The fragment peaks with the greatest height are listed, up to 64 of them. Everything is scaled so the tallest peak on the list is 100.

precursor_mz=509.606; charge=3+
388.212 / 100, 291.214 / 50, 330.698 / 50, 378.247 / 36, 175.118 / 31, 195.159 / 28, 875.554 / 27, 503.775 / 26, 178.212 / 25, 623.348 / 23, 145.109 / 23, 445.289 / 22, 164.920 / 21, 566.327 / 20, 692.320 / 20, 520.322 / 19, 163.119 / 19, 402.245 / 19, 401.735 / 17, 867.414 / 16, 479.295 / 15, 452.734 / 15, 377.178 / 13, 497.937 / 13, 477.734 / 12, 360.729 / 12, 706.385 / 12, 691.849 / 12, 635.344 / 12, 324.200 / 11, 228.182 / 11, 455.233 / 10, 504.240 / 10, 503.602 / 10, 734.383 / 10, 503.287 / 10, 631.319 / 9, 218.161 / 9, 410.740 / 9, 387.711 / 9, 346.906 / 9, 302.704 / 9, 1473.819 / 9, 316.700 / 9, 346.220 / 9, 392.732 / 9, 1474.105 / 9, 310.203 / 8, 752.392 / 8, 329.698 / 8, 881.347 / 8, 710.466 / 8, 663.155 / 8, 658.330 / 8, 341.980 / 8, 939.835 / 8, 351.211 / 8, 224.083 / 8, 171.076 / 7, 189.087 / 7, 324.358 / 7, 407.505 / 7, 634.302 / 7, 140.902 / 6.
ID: [+144.1021]-K[+144.1021]QDDEGSTSK[+144.1021]
Confidence: 99%
Modified residues: an iTRAQ 4-plex tag on the N-terminus, an iTRAQ 4-plex tag on K1 and an iTRAQ 4-plex tag on K10 | Bond coverage: 7 of 9 | Organism: Mus musculus | Measured neutral mass: 1525.796 Da | Order not fixed by the main ion series: K1-D3
Peaks accounted for:
- b4²⁺, 388.212
- y1, 291.214
- b3²⁺, 330.698
- y2, 378.247
- y5, 623.348
- cleaved tag, 145.109
- y4, 566.327
- y7, 867.414
- y3, 479.295
- b5²⁺, 452.734
- precursor-H2O³⁺, 503.602
- y6-H2O, 734.383
- y6, 752.392

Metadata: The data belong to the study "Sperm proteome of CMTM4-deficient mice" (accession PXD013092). Biological source: Mus musculus. Sample conditions: material: sperm; itraq mix: Cmtm4 knockout and wild type. The protease here was trypsin. Instrument = Q Exactive.